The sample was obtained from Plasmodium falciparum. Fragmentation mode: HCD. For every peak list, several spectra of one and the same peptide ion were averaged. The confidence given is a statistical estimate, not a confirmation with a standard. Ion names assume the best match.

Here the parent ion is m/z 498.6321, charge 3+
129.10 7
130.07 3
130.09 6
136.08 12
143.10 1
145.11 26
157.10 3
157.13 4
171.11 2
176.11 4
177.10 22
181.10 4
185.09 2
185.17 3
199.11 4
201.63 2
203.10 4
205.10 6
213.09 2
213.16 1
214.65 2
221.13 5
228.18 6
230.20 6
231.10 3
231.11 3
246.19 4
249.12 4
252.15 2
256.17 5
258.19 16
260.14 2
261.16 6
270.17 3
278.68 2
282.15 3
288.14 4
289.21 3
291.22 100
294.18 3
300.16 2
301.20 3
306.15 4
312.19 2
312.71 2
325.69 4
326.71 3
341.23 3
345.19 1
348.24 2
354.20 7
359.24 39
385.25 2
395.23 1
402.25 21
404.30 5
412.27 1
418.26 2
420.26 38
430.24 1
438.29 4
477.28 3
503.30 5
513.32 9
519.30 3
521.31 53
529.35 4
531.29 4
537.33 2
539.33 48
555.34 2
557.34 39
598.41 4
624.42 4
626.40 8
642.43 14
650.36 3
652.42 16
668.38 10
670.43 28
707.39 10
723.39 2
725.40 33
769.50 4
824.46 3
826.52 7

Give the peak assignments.
y1 291.22
y2 420.26
y3 521.31
y3^2 261.16
y4 668.38
y5 725.40
y6 824.46
b1 258.19
b2 359.24
b4 557.34
b5 670.43
b6 769.50
b7 826.52
y2-H2O 402.25
y2-H2O^2 201.63
y3-H2O 503.30
y3-H2O^2 252.15
y4-H2O 650.36
y4-H2O^2 325.69
y5-H2O 707.39
y5-H2O^2 354.20
b2-H2O 341.23
b3-H2O 438.29
b4-H2O 539.33
b5-H2O 652.42
a1 230.20
a4 529.35
a5 642.43
int VG-CO 129.10
int VG 157.10
int TP-CO 171.11
int GF-CO 177.10
int TP-H2O 181.10
int LV-CO 185.17
int TP 199.11
int TE-CO 203.10
int GF 205.10
int TE-H2O 213.09
int LV 213.16
int FT-CO 221.13
int TE 231.10
int FT-H2O 231.11
int FT 249.12
int TPT-H2O 282.15
int GFT-H2O 288.14
int PTL-H2O 294.18
int TPT 300.16
int GFT 306.15
int PTL 312.19
tag ion 145.11

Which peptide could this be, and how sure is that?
{"(itraq4)-LTPTLVGFTEK(itraq4)": "99%"}

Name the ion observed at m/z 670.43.
The peak at m/z 670.43 belongs to b5, i.e. the first 5 residues (LTPTL), charge 1+.

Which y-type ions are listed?
y1, y2, y3, y4, y5 and y6.

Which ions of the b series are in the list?
b1, b2, b4, b5, b6 and b7.